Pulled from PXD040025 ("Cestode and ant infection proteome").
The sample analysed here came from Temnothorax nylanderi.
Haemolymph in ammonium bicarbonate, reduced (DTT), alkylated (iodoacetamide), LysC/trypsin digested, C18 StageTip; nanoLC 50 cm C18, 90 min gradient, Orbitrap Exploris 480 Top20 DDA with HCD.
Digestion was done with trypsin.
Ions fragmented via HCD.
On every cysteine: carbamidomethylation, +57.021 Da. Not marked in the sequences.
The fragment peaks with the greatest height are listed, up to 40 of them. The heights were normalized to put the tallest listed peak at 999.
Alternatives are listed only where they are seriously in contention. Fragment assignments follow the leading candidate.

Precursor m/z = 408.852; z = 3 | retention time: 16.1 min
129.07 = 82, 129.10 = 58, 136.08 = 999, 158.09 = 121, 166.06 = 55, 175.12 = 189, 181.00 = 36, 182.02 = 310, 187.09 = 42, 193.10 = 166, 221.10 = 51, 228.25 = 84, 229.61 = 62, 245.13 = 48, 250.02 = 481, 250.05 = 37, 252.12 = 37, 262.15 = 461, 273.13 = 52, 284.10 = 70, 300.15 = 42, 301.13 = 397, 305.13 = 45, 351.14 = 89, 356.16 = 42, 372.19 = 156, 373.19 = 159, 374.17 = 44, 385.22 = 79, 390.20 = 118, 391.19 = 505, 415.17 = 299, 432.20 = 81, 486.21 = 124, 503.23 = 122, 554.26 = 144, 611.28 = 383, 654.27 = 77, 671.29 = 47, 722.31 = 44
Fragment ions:
136.08,immonium Y
158.09,y1-NH3
175.12,y1
187.09,y3-H2O 2+
245.13,y2-NH3
262.15,y2
273.13,a2
301.13,b2
373.19,y3-H2O
374.17,y3-NH3
391.19,y3
415.17,b3
486.21,b4
554.26,y4
611.28,y5
654.27,b6-NH3
671.29,b6
722.31,y6-NH3
Candidate sequences:
1. YHNAQGYESR [near certain, 99%]
Molecular formula: C52H73N17O18; Calculated mass: 1223.5319 Da; Matched intensity: 64%; Bonds covered: 8 of 9; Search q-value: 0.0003; Observed mass: 1223.534 Da; Stretches of unproven order: Y1-H2